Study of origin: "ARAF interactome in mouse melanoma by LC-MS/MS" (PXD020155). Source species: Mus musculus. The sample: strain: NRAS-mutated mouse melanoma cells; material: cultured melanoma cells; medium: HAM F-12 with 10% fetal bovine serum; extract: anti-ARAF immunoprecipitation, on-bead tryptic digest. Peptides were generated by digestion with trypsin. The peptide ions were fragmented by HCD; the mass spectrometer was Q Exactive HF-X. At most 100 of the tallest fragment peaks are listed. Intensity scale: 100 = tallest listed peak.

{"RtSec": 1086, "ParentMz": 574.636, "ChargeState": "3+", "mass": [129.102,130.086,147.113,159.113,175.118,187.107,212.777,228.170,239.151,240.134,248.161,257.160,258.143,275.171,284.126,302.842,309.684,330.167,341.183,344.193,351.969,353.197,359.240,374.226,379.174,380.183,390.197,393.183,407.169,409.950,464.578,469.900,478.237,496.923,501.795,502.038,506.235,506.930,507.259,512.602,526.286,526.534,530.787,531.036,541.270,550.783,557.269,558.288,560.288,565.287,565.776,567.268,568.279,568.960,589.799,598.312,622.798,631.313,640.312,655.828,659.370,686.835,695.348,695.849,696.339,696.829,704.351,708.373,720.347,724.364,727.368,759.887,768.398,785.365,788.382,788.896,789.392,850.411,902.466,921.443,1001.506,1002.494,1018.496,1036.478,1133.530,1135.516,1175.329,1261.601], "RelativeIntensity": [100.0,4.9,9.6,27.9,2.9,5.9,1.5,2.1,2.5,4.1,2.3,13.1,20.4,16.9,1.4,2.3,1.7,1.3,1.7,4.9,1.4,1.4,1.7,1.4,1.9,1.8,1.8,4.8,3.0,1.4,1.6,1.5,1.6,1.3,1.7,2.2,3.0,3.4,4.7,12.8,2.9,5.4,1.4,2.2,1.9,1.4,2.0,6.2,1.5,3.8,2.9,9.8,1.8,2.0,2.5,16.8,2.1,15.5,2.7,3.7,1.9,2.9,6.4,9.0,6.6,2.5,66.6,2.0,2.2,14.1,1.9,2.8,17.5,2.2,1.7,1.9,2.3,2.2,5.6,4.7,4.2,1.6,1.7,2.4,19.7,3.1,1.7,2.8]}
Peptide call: SVKPDGHVSRTPADQK, probability 0.99
Modified residues: none; Calculated mass: 1720.8856 Da; Bonds covered: 10 of 15; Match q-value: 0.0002; From protein: E3 ubiquitin-protein ligase MYCBP2 (Mycbp2, Q7TPH6); Residues: 2813-2828; Taxon: Mus musculus; Order not fixed by the main ion series: S1-V2, G6-V8, S9-R10, P12-A13
Fragment ions: {"y1-H2O": 129.102, "y13^2+": 704.351, "a2": 159.113, "y2-NH3": 258.143, "y14^2+": 768.398, "y2": 275.171, "y11^2+": 598.312, "b14^2+": 724.364, "y2-H2O": 257.160, "y14^3+": 512.602, "y1": 147.113, "y13-H2O^2+ 13C": 695.849, "y13-H2O^2+": 695.348, "y5": 558.288, "b2": 187.107, "y8": 902.466, "y1-NH3": 130.086, "y12^2+": 655.828, "int PDGH": 407.169, "int PDGHV": 506.235, "y14-NH3^2+": 759.887, "y11-NH3^2+": 589.799, "int VK": 228.170, "precursor-NH3^3+": 568.960, "y3": 390.197, "int KPD": 341.183, "y13^3+": 469.900, "y6^2+": 330.167}